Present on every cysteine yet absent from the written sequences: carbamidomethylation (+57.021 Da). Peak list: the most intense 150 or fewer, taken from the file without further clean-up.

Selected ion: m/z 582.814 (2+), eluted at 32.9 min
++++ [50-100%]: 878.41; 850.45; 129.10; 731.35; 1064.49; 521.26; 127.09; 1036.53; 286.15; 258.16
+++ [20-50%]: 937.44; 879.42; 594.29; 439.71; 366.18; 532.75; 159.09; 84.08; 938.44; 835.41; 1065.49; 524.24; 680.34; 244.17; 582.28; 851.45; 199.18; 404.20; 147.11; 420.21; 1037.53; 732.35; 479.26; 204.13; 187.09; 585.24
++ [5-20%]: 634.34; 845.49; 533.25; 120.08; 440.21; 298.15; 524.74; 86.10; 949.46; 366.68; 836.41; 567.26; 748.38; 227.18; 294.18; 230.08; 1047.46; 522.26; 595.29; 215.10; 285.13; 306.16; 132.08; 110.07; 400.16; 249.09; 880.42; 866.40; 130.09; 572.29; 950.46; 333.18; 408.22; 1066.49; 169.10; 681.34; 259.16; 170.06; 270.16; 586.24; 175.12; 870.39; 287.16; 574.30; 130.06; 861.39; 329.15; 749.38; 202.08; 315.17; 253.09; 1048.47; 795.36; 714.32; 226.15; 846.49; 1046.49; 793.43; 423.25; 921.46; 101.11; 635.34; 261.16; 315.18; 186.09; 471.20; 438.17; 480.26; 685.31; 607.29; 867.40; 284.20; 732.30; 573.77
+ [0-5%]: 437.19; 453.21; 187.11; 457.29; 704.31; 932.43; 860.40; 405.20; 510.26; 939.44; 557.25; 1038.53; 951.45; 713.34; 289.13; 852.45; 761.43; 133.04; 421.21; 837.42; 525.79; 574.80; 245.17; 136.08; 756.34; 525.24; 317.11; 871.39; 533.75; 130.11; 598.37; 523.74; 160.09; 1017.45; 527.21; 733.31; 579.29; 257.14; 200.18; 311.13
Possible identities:
1. KWGILYCPK (almost certain)
Mods: only the fixed ones
Theoretical neutral mass: 1163.6161 Da
Bond coverage: 8 of 8
Observed mass: 1163.613 Da
Residues the ladder does not order: none
Ion assignments:
147.11  y1 +K
244.17  y2 +P
404.20  y3 +C
567.26  y4 +Y
680.34  y5 +L
793.43  y6 +I
850.45  y7 +G
1036.53  y8 +W
315.18  b2 +KW
598.37  b5 +GIL
761.43  b6 +Y
921.46  b7 +C
129.10  y1-H2O
130.09  y1-NH3
226.15  y2-H2O
510.26  y8-NH3++
298.15  b2-NH3
101.11  a1
574.30  prec-NH3++
284.20  int(GIL)
437.19  int(LYC)
84.08  imm. K-NH3
86.10  imm. L/I
133.04  imm. C(cam)
136.08  imm. Y
159.09  imm. W
130.11  y1-H2O M+1
160.09  imm. W M+1
245.17  y2 M+1
405.20  y3 M+1
574.80  prec-NH3++ M+1
681.34  y5 M+1
851.45  y7 M+1
852.45  y7 M+2
1037.53  y8 M+1
1038.53  y8 M+2
Another precursor seems to contribute: VWFHDANFK, charge 2, m/z 582.28; its peaks: b2 286.15, y2 294.18, y3 408.22, y4 479.26, y5 594.29, b5 685.31, y6 731.35, b6 756.34, b7 870.39, y7 878.41, b8 1017.45

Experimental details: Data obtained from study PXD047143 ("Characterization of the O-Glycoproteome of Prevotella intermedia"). organism=Prevotella intermedia ATCC 25611 = DSM 20706. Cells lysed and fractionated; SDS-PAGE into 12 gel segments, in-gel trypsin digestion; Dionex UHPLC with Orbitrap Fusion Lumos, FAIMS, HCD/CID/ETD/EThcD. Proteolytic enzyme: trypsin. The mass spectrometer was Orbitrap Fusion Lumos.